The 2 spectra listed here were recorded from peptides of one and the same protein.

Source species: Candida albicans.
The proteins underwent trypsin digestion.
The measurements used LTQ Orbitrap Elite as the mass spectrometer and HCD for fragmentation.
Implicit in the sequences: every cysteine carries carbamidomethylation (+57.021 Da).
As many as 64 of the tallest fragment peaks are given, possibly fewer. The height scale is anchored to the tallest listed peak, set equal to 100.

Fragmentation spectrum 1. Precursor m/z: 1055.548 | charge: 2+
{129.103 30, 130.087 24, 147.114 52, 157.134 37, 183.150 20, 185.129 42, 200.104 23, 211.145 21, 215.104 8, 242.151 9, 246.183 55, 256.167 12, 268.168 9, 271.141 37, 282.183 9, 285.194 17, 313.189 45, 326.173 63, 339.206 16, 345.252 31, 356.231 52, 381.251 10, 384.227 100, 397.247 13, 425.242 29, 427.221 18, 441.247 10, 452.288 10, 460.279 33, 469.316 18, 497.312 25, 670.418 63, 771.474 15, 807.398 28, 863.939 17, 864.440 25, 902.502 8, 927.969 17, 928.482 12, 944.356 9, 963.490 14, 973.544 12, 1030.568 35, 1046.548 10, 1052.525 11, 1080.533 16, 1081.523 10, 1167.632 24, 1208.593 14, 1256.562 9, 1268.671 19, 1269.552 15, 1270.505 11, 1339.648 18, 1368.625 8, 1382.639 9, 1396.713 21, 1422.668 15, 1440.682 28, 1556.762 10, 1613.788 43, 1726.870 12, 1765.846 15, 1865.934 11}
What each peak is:
* 147.114 = y1
* 246.183 = y2
* 345.252 = y3
* 460.279 = y4
* 670.418 = y6
* 771.474 = y7
* 902.502 = y8
* 973.544 = y9
* 1030.568 = y10
* 1167.632 = y11
* 1268.671 = y12
* 1556.762 = y15
* 1613.788 = y16
* 807.398 = y16^2
* 1726.870 = y17
* 863.939 = y17^2
* 927.969 = y19^2
* 963.490 = y20^2
* 185.129 = b2
* 256.167 = b3
* 313.189 = b4
* 384.227 = b5
* 497.312 = b6
* 1080.533 = b12
* 1208.593 = b14
* 1440.682 = b16
* 1765.846 = b19
* 129.103 = y1-H2O
* 130.087 = y1-NH3
* 1422.668 = b16-H2O
* 157.134 = a2
* 285.194 = a4
* 356.231 = a5
* 469.316 = a6
* 1046.548 = prec-H2O^2
* 183.150 = internal PI-CO
* 200.104 = internal AGA
* 211.145 = internal PI
* 215.104 = internal DV
* 242.151 = internal LAG
* 326.173 = internal PID
* 425.242 = internal PIDV
* 427.221 = internal TPID
* 864.440 = y17^2+i
Best match: ALAGAIGCGATHGAMTPIDVVK
Posterior probability: 99%

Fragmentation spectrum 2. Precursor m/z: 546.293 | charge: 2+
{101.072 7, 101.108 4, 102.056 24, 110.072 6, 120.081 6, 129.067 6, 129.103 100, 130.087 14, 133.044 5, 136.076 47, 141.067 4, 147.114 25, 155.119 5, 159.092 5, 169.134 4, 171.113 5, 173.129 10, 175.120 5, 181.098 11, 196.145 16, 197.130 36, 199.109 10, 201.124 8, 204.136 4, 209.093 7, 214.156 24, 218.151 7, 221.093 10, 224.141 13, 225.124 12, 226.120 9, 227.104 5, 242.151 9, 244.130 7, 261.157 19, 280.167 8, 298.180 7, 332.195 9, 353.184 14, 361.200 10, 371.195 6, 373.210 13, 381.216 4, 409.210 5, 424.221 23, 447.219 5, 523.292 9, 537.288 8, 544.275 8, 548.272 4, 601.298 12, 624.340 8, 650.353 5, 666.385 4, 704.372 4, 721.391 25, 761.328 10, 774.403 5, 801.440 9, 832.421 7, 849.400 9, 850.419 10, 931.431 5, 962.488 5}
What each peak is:
* 147.114 = y1
* 261.157 = y2
* 424.221 = y3
* 523.292 = y4
* 624.340 = y5
* 721.391 = y6
* 361.200 = y6^2
* 242.151 = b2
* 371.195 = b3
* 129.103 = y1-H2O
* 130.087 = y1-NH3
* 244.130 = y2-NH3
* 832.421 = y7-H2O
* 224.141 = b2-H2O
* 225.124 = b2-NH3
* 353.184 = b3-H2O
* 650.353 = b6-H2O
* 101.072 = a1
* 214.156 = a2
* 537.288 = prec-H2O^2
* 171.113 = internal PT-CO
* 173.129 = internal TV-CO
* 181.098 = internal PT-H2O
* 199.109 = internal PT
* 201.124 = internal TV
* 209.093 = internal EP-H2O
* 227.104 = internal EP
* 280.167 = internal PTV-H2O
* 298.180 = internal PTV
* 101.108 = Imm-K
* 102.056 = Imm-E
* 136.076 = Imm-Y
Best match: QLEPTVYNK
Posterior probability: 99%

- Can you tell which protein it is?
  Mitochondrial thiamine pyrophosphate carrier 1 (MIR1, Q5AP79).

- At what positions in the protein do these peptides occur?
  ALAGAIGCGATHGAMTPIDVVK (21-42), QLEPTVYNK (46-54).

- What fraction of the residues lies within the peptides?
  Residues covered: 31; residues in the protein: 307; coverage: 10%.